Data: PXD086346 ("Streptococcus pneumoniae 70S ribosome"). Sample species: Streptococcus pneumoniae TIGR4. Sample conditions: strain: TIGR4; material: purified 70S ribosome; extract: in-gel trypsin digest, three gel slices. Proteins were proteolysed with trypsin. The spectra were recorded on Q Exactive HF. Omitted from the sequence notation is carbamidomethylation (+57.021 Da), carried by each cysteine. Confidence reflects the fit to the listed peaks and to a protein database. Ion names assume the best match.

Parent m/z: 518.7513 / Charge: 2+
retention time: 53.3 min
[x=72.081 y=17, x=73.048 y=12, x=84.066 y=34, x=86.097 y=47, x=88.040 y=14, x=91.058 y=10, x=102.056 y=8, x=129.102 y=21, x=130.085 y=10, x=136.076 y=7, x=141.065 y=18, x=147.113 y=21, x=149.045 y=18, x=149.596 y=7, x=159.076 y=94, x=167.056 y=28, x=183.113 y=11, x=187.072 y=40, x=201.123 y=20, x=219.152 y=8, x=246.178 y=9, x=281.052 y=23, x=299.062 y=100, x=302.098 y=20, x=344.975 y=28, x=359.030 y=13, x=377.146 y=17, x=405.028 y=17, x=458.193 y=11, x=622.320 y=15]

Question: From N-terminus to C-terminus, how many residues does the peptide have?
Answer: 9 residues in total.

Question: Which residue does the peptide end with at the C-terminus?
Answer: Lysine (K).

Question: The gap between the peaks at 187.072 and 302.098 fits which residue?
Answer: The gap equals 115.026 and corresponds to aspartate (D), which has a residue mass of 115.027.

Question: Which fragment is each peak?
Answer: 72.081 = imm. V; 86.097 = imm. L/I; 88.040 = a1; 129.102 = y1-H2O; 130.085 = y1-NH3; 147.113 = y1; 159.076 = a2; 187.072 = b2; 246.178 = y2; 302.098 = b3; 377.146 = NDF internal; 622.320 = y5

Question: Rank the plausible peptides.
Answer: DADINDFVK [confident, 99%]

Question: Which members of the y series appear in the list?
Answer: y1, y2 and y5.

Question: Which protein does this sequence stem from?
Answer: Small ribosomal subunit protein bS1 (rpsA, Q8CWR9), residues 55 to 63.

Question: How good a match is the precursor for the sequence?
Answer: +0.7 ppm, based on a calculated m/z of 518.7509.

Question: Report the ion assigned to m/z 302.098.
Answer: At m/z 302.098: b3, corresponding to the first 3 residues (DAD), charge 1+.